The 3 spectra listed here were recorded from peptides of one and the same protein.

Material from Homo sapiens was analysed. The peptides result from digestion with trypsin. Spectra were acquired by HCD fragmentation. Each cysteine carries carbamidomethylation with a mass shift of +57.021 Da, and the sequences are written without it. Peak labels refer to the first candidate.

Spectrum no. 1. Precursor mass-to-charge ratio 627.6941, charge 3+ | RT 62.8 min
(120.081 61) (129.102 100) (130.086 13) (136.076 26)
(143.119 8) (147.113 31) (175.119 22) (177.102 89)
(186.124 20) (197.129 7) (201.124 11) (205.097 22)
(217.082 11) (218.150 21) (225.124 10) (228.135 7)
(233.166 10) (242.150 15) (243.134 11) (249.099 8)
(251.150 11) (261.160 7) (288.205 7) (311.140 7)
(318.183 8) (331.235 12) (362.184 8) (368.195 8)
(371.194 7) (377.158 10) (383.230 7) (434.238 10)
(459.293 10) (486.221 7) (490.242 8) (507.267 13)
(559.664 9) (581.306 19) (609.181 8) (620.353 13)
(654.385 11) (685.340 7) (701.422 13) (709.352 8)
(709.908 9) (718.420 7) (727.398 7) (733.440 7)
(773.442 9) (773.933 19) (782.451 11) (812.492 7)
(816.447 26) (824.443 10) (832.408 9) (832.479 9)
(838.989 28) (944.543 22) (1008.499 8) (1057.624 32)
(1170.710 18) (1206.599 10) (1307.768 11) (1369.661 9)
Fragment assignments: {"y1 +K": 147.113, "y2 +A": 218.150, "y3 +L": 331.235, "y4 +Q": 459.293, "y6 +LE": 701.422, "y7 +D": 816.447, "y8 +K": 944.543, "y9 +L": 1057.624, "y10 +I": 1170.710, "y11 +H": 1307.768, "y11(2+)": 654.385, "y12(2+) +Q": 718.420, "y13(2+) +Q": 782.451, "y14(2+) +L": 838.989, "y14(3+)": 559.664, "b2 +GF": 205.097, "b3 +L": 318.183, "b7": 824.443, "y1-H2O": 129.102, "y1-NH3": 130.086, "y2-NH3": 201.124, "y12-NH3(2+)": 709.908, "y13-H2O(2+)": 773.442, "y13-NH3(2+)": 773.933, "a2": 177.102, "LE-H2O internal": 225.124, "FL-CO internal": 233.166, "LQ internal": 242.150, "LE internal": 243.134, "HI internal": 251.150, "FL internal": 261.160, "LEQ internal": 371.194, "DLEQ internal": 486.221, "LQQH internal": 507.267, "immonium F": 120.081}
Putative peptide: GFLQQHILKDLEQLAK
Reliability: 0.99

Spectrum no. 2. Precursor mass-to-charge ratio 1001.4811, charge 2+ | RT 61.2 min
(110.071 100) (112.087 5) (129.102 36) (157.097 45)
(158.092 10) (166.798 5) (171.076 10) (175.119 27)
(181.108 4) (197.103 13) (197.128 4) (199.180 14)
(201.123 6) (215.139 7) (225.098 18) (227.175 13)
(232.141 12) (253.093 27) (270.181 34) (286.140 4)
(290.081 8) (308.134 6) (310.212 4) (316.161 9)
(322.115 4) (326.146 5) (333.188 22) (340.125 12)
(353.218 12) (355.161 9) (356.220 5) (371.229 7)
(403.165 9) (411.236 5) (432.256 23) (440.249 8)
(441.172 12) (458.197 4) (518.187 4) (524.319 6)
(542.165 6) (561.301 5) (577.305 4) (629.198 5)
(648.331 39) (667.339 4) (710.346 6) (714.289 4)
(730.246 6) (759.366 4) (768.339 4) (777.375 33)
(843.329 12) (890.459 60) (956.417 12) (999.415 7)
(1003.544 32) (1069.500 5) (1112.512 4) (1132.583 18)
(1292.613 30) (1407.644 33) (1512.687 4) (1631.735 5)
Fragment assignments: {"y1 +R": 175.119, "y2 +G": 232.141, "y3 +T": 333.188, "y4 +V": 432.256, "y5 +E": 561.301, "y6 +S": 648.331, "y7 +E": 777.375, "y8 +L": 890.459, "y9 +I": 1003.544, "y10 +E": 1132.583, "y11 +C": 1292.613, "y12 +D": 1407.644, "y14 +SH": 1631.735, "b1 +(+43.01)-L": 157.097, "b2 +L": 270.181, "b3 +T": 371.229, "b6 +SHD": 710.346, "b8 +CE": 999.415, "b9 +I": 1112.512, "y1-NH3": 158.092, "y3-NH3": 316.161, "y7-H2O": 759.366, "b3-H2O": 353.218, "b4-H2O": 440.249, "b5-H2O": 577.305, "a1": 129.102, "SH-CO internal": 197.103, "LT-H2O internal": 197.128, "IL-CO internal": 199.180, "VT internal": 201.123, "LT internal": 215.139, "SH internal": 225.098, "IL internal": 227.175, "HD internal": 253.093, "CE internal": 290.081, "TSH-H2O internal": 308.134, "SHD-H2O internal": 322.115, "TSH internal": 326.146, "SHD internal": 340.125, "EIL internal": 356.220, "CEI internal": 403.165, "TSHD internal": 441.172, "HDCE internal": 542.165, "immonium H": 110.071, "immonium R-NH3": 112.087}
Putative peptide: (+43.01)-LLTSHDCEILESEVTGR
Reliability: 0.99

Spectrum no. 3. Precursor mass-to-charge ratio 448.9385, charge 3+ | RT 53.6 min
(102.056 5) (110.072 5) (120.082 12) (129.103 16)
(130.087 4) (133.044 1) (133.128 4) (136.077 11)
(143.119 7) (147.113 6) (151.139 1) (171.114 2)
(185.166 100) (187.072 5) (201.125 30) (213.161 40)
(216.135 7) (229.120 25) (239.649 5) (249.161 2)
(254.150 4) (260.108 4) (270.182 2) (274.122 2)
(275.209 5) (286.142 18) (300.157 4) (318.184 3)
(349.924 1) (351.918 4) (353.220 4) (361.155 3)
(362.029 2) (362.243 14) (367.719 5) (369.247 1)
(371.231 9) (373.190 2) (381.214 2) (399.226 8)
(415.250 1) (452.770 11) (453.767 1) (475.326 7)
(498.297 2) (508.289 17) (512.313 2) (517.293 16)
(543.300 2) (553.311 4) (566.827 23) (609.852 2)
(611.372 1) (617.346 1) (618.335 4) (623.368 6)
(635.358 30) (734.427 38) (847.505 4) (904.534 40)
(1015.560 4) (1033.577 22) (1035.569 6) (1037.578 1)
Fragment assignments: {"y1 +K": 147.113, "y2 +K": 275.209, "y3 +S": 362.243, "y4 +I": 475.326, "y5 +C": 635.358, "y5(2+)": 318.184, "y6 +V": 734.427, "y6(2+)": 367.719, "y7 +I": 847.505, "y8 +G": 904.534, "y8(2+)": 452.770, "y9 +E": 1033.577, "y9(2+)": 517.293, "y10(2+) +V": 566.827, "y11(2+) +L": 623.368, "b2 +VL": 213.161, "b5 +VEG": 498.297, "y1-H2O": 129.103, "y1-NH3": 130.087, "y5-H2O": 617.346, "y5-NH3": 618.335, "y7-H2O(2+)": 415.250, "y9-H2O": 1015.560, "y9-H2O(2+)": 508.289, "a2": 185.166, "GI-CO internal": 143.119, "GI internal": 171.114, "EG internal": 187.072, "IS internal": 201.125, "SK internal": 216.135, "VE internal": 229.120, "VC internal": 260.108, "GIV internal": 270.182, "CI internal": 274.122, "VEG internal": 286.142, "EGI internal": 300.157, "CIS internal": 361.155, "IVC internal": 373.190, "LVEG internal": 399.226, "immonium E": 102.056, "immonium C(cam)": 133.044}
Putative peptide: VLVEGIVCISKK
Reliability: 0.99

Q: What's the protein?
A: E3 ubiquitin-protein ligase RNF213 (RNF213, Q63HN8).